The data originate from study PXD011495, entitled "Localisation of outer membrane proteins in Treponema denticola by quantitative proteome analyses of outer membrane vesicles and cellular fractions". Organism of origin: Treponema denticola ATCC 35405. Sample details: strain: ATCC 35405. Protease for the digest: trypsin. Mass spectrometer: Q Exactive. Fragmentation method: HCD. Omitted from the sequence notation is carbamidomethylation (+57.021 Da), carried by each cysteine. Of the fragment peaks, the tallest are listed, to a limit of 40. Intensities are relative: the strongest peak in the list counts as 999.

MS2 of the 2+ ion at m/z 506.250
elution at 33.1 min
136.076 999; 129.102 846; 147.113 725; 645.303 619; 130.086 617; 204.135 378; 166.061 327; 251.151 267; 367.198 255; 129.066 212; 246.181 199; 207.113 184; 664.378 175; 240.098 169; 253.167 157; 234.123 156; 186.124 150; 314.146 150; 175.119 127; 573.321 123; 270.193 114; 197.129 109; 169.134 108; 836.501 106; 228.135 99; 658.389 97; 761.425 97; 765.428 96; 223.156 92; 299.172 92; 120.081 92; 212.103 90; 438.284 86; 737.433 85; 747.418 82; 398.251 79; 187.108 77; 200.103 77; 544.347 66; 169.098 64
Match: [Acetyl]-RTVMDYGK
Estimated probability: 40%
Other possibilities: none
Measured neutral mass: 1010.485 Da
Assigned peaks: 129.102 = y1-H2O | 130.086 = y1-NH3 | 136.076 = Y immonium | 147.113 = y1 | 186.124 = y2-H2O | 187.108 = y2-NH3 | 204.135 = y2 | 314.146 = b5-H2O++ | 367.198 = y3 | 645.303 = b5